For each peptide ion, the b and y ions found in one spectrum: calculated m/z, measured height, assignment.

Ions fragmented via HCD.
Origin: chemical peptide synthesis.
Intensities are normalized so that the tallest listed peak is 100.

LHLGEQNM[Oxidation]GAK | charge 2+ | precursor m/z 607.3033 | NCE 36
147.113 4 y1;
218.150 2 y2;
251.150 100 b2;
275.171 5 y3;
364.234 20 b3;
422.207 3 y4;
536.250 4 y5;
550.298 1 b5;
550.761 13 y10++;
664.308 3 y6;
792.400 2 b7;
793.351 2 y7;
850.372 20 y8;
963.456 19 y9

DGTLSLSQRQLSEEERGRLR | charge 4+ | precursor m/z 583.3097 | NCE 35
173.056 8 b2;
175.119 5 y1;
274.103 18 b3;
288.203 1 y2;
329.217 4 y5++;
393.738 12 y6++;
458.260 5 y7++;
510.282 2 y12+++;
552.968 3 y13+++;
566.297 4 y9++;
581.978 20 y14+++;
600.323 1 b11++;
619.673 22 y15+++;
622.839 2 y10++;
648.684 100 y16+++;
686.379 44 y17+++;
720.061 10 y18+++;
739.068 2 y19+++

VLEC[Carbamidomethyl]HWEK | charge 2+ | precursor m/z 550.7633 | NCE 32
147.113 14 y1;
213.160 34 b2;
276.155 6 y2;
342.202 3 b3;
380.166 6 y5++;
444.687 12 y6++;
462.235 17 y3;
501.229 61 y7++;
599.294 16 y4;
639.292 4 b5;
759.324 31 y5;
825.371 5 b6;
888.367 100 y6;
954.414 6 b7;
1001.451 35 y7

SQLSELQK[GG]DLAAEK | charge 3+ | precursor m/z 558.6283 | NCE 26
147.113 5 y1;
216.098 51 b2;
276.155 4 y2;
329.182 7 b3;
347.193 8 y3;
416.214 1 b4;
418.230 8 y4;
444.743 7 y7++;
508.772 5 y8++;
531.314 6 y5;
545.257 2 b5;
565.314 14 y9++;
572.286 1 b9++;
629.836 8 y10++;
646.341 15 y6;
658.341 2 b6;
664.346 3 b11++;
673.352 50 y11++;
729.894 100 y12++;
786.399 3 b7;
888.479 12 y7;
1016.537 6 y8;
1129.621 3 y9

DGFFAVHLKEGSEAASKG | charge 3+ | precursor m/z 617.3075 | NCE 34
173.056 37 b2;
204.134 66 y2;
291.166 57 y3;
320.124 100 b3;
362.203 27 y4;
433.241 29 y5;
467.193 11 b4;
482.241 12 y10++;
538.230 11 b5;
538.783 14 y11++;
562.283 12 y6;
572.793 2 b10++;
607.312 90 y12++;
637.298 4 b6;
649.315 7 y7;
656.846 37 y13++;
692.365 71 y14++;
706.337 24 y8;
765.899 95 y15++;
774.357 6 b7;
780.378 2 b15++;
835.379 24 y9;
839.433 15 y16++;
867.944 3 y17++;
887.441 3 b8;
963.474 34 y10;
1076.558 18 y11;
1213.617 8 y12

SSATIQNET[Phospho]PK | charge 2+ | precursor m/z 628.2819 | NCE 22
175.071 22 b2;
244.166 20 y2;
246.108 13 b3;
347.156 59 b4;
425.180 32 y3;
455.208 16 y7++;
460.240 30 b5;
505.731 26 y8++;
541.250 87 y9++;
554.222 12 y4;
584.766 12 y10++;
588.299 14 b6;
668.265 60 y5;
796.324 100 y6;
831.384 14 b8;
909.408 99 y7;
1010.455 83 y8;
1081.493 32 y9

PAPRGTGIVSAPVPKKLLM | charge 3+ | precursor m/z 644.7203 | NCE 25
150.058 20 y1;
169.097 9 b2;
263.142 14 y2;
365.238 17 y6++;
375.716 16 b8++;
425.251 41 b9++;
463.299 68 y8++;
468.767 64 b10++;
498.817 18 y9++;
504.285 62 b11++;
542.333 18 y10++;
552.812 16 b12++;
602.346 26 b13++;
729.469 51 y6;
750.426 25 b8;
835.509 39 b17++;
849.494 19 b9;
892.051 17 b18++;
925.590 100 y8;
936.526 16 b10;
1007.563 43 b11;
1083.659 20 y10

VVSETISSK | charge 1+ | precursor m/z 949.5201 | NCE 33
147.113 10 y1;
199.144 29 b2;
234.145 23 y2;
286.176 19 b3;
321.177 100 y3;
415.219 18 b4;
434.261 59 y4;
516.266 52 b5;
535.309 60 y5;
629.350 12 b6;
664.351 18 y6;
716.383 7 b7;
751.383 69 y7;
850.452 13 y8

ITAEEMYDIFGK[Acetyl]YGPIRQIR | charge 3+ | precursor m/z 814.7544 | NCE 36
175.119 23 y1;
215.139 14 b2;
286.176 3 b3;
416.262 3 y3;
615.359 12 y10++;
688.893 23 y11++;
745.436 100 y12++;
802.949 32 y13++;
839.521 4 y7;
884.481 51 y14++;
950.001 38 y15++;
1014.522 38 y16++;
1079.043 22 y17++;
1114.562 57 y18++;
1165.086 22 y19++